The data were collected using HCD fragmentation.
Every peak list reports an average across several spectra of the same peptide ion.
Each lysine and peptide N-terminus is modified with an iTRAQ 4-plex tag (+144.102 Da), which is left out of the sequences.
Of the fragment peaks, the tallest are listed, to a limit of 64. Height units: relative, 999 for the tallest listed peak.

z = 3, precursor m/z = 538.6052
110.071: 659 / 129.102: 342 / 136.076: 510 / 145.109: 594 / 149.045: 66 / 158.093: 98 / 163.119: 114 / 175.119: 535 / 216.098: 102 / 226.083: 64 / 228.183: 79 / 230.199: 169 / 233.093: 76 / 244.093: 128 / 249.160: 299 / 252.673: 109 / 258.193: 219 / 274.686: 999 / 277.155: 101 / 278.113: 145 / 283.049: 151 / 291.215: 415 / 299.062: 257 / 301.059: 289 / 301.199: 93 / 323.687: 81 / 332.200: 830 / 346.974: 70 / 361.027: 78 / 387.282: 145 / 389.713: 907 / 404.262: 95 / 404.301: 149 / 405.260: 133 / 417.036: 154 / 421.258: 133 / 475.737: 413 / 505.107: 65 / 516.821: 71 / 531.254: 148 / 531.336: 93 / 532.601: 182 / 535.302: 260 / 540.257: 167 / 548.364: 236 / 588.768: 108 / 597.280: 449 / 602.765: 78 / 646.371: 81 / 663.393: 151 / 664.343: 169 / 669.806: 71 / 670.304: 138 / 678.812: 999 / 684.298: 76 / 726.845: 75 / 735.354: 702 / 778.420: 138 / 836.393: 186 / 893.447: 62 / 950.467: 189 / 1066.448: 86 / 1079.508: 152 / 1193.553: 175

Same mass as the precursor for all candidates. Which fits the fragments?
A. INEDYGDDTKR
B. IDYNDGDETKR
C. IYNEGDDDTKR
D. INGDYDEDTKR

Candidate C. The counts of b and y ions that match are 11 for A, 6 for B, 21 for C and 8 for D.

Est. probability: 99%
Peak identities:
175.12  y(1)
548.36  y(3)
274.69  y(3)++
663.39  y(4)
332.20  y(4)++
778.42  y(5)
389.71  y(5)++
893.45  y(6)
950.47  y(7)
475.74  y(7)++
1079.51  y(8)
540.26  y(8)++
1193.55  y(9)
597.28  y(9)++
678.81  y(10)++
258.19  b(1)
421.26  b(2)
535.30  b(3)
664.34  b(4)
836.39  b(6)
1066.45  b(8)
158.09  y(1)-NH3
531.34  y(3)-NH3
646.37  y(4)-NH3
323.69  y(4)-NH3++
531.25  y(8)-H2O++
588.77  y(9)-NH3++
669.81  y(10)-H2O++
670.30  y(10)-NH3++
230.20  a(1)
532.60  prec-H2O+++
216.10  NE-CO internal
226.08  NE-H2O internal
244.09  NE internal
278.11  YN internal
136.08  imm. Y
145.11  cleaved tag